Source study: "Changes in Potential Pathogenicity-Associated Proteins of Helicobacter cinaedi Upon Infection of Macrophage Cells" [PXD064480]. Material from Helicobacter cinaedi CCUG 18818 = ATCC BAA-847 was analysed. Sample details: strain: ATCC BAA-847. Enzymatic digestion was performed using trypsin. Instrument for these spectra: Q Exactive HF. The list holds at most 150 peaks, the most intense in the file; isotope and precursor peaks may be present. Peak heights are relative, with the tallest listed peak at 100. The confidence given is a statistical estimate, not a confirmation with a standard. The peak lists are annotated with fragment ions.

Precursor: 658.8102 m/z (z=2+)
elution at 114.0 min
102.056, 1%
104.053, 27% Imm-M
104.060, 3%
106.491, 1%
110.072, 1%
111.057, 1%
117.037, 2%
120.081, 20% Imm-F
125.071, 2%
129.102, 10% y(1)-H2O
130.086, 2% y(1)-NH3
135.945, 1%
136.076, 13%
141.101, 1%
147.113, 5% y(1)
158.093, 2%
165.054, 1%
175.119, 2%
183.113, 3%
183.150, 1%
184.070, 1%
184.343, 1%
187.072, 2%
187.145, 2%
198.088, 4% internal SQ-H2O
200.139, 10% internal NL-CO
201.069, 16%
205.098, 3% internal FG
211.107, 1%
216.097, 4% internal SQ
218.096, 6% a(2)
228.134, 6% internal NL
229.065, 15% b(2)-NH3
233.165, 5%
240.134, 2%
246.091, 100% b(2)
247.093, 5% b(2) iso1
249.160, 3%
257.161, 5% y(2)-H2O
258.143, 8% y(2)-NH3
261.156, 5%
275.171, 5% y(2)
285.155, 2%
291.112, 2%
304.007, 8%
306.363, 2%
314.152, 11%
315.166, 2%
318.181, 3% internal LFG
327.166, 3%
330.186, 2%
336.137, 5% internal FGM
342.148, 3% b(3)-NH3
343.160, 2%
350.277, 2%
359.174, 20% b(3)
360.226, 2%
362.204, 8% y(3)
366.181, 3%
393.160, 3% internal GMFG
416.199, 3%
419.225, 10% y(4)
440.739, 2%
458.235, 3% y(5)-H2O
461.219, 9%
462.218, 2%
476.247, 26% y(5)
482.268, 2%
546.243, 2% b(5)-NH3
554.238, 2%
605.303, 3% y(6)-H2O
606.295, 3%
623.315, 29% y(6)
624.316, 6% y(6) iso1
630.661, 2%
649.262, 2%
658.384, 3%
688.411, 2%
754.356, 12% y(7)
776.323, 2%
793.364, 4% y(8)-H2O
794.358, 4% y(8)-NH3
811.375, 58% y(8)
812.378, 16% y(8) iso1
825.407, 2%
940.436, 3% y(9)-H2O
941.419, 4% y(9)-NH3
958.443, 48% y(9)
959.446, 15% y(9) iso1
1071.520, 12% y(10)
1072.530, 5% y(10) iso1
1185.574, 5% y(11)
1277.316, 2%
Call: MNLFGMFGGSQK
Assignment confidence: very strong, 99%
Other candidates: none
Modifications: none
Molecular formula: C58H89N15O16S2
Calculated monoisotopic mass: 1315.6053 Da
Mass error: +0.4 ppm
Source protein: Cell division topological specificity factor (minE, A0AAI8MPG3)
Organism: Helicobacter cinaedi
Measured neutral mass: 1315.606 Da